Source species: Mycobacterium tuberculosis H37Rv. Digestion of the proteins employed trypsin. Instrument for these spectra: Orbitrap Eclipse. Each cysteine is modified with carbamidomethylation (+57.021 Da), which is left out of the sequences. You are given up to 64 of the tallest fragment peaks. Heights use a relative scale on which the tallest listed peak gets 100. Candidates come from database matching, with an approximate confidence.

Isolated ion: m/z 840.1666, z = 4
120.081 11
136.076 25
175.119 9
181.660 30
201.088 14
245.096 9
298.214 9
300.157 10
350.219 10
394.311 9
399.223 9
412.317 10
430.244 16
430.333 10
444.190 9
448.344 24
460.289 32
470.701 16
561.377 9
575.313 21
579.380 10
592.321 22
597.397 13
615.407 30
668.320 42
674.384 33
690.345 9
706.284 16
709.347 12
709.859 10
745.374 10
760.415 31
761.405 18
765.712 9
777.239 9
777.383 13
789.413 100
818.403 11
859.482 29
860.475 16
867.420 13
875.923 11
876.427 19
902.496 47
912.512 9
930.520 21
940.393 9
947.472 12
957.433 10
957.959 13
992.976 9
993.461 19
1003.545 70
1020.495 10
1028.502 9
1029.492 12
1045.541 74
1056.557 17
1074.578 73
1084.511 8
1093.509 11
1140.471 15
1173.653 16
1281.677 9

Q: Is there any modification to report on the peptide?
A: Yes, oxidation on M12.

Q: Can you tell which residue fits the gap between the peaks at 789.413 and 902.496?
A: Gap: 113.083 | Match: leucine or isoleucine (L/I) | Residue mass: 113.084

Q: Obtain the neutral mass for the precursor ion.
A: The value is 3356.637 Da, the product of (m/z − 1.00728) and 4.

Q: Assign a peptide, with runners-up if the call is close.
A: VLHQNPAVADPM[Oxidation]GAAFDYAAEVATIDVDALTR
Est. probability: 0.99
Lower-ranked matches: none in contention

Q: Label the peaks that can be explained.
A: 175.119: y1, 460.289: y4, 575.313: y5, 674.384: y6, 789.413: y7, 902.496: y8, 1003.545: y9, 1074.578: y10, 1173.653: y11, 350.219: b3, 592.321: b5, 760.415: b7, 859.482: b8, 430.244: b8(2+), 930.520: b9, 1045.541: b10, 709.347: b14(2+), 818.403: b16(2+), 875.923: b17(2+), 992.976: b19(2+), 912.512: b9-H2O, 201.088: AE internal, 245.096: PM[Oxidation] internal, 300.157: AEV internal, 399.223: VDAL internal, 444.190: PM[Oxidation]GAA internal, 120.081: Imm-F, 136.076: Imm-Y, 876.427: b17(2+) iso1

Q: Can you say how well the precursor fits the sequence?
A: The m/z should be 840.1660 in theory, so the error is +0.8 ppm.

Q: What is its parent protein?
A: Catalase-peroxidase (katG, P9WIE5), residues 47 to 78.

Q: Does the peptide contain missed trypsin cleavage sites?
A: Zero missed sites.

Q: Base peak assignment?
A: That peak, m/z 789.413, is y7: the last 7 residues (DVDALTR), charge 1+.